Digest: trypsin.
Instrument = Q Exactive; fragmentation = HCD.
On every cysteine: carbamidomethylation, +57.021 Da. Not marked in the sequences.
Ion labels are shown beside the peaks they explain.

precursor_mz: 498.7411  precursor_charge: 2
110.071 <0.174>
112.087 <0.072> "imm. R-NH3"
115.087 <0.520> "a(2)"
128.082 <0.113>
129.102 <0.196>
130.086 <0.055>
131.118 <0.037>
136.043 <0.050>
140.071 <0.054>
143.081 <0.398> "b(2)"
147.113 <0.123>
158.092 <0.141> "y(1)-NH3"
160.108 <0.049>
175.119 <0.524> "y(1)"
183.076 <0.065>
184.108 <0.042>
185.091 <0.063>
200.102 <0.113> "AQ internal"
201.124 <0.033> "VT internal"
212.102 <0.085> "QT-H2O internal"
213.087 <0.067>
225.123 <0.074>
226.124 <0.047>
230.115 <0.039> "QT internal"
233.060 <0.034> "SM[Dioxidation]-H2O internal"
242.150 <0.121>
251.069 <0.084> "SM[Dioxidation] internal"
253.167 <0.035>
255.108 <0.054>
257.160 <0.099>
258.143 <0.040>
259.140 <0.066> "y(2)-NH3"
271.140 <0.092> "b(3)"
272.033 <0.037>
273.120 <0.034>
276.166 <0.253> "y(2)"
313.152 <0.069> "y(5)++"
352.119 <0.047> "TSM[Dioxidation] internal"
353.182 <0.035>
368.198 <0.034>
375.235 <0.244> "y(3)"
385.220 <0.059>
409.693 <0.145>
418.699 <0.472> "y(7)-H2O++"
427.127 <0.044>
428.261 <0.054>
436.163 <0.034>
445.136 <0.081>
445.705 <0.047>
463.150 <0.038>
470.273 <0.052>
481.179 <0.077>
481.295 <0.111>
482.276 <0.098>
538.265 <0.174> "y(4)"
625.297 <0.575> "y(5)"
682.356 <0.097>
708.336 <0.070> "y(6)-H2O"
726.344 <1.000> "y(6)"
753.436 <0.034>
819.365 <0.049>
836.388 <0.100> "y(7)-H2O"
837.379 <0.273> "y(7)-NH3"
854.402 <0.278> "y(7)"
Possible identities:
1. AAQTSM[Dioxidation]VTR (prob. 0.90)
Precursor error: -3.0 ppm
Bonds covered: 7 of 8
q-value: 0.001